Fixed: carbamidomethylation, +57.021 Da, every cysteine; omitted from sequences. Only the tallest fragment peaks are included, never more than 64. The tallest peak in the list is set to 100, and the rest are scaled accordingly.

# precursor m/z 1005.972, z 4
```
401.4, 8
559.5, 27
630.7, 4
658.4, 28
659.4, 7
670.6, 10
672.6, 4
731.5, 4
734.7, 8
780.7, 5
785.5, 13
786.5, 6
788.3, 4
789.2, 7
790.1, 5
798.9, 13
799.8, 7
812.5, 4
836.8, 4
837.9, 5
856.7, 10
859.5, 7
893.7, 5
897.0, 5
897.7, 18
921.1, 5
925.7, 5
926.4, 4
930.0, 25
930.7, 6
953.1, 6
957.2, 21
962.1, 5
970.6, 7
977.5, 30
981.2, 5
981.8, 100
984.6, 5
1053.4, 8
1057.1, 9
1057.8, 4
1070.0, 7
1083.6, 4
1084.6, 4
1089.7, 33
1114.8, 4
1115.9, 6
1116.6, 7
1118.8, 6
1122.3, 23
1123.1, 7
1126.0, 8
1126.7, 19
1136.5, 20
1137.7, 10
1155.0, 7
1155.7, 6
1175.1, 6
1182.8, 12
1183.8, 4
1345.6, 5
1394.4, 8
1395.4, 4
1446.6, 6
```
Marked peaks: 401.4 b3+ | 559.5 y5+ | 658.4 b5+ | 659.4 b5+ isotope | 670.6 y12++ | 672.6 y6+ | 731.5 b13-H3PO4++ | 734.7 y13++ | 785.5 y7+ | 786.5 y7+ isotope | 788.3 b14-H3PO4++ | 798.9 y14++ | 812.5 b7+ | 856.7 y15++ | 925.7 b8+ | 930.0 y24+++ | 970.6 y17++ | 981.8 precursor-H3PO4++++ | 1053.4 b9+ | 1057.1 y28-H3PO4+++ | 1089.7 y28+++ or y29-H3PO4+++ | 1114.8 y10+ | 1118.8 y19++ | 1122.3 y29+++ or b29-H3PO4+++ | 1126.0 y20-H3PO4++ | 1136.5 b10-H3PO4+ | 1137.7 b10-H3PO4+ isotope | 1182.8 y21-H3PO4++ | 1394.4 y24++ | 1446.6 b12+
ID: REDQEPGLQT(ph)PDLILS(ph)EVEDEKPKDVDLLPASER - 99%
Modifications: phosphorylation on T10 and phosphorylation on S16
Intensity explained: 63%
Bonds covered: 17 of 33

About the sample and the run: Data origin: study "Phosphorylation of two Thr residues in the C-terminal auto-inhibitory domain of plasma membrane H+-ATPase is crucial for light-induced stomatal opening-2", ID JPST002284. The sample under study is from Arabidopsis thaliana. Phosphoproteome analysis of Arabidopsis guard cell protoplasts from wild type and phot1-5 phot2-1 mutant, kept under red light with or without a blue light pulse. The aim is to find which H+-ATPase sites are phosphorylated in response to blue light in a phototropin-dependent way. Recorded for this sample: material: guard cell protoplasts; extract: phosphopeptide enrichment (HAMMOC titania). The protease here was trypsin. The instrument used was LTQ Orbitrap. The fragment scans are low resolution (about ±0.5 m/z).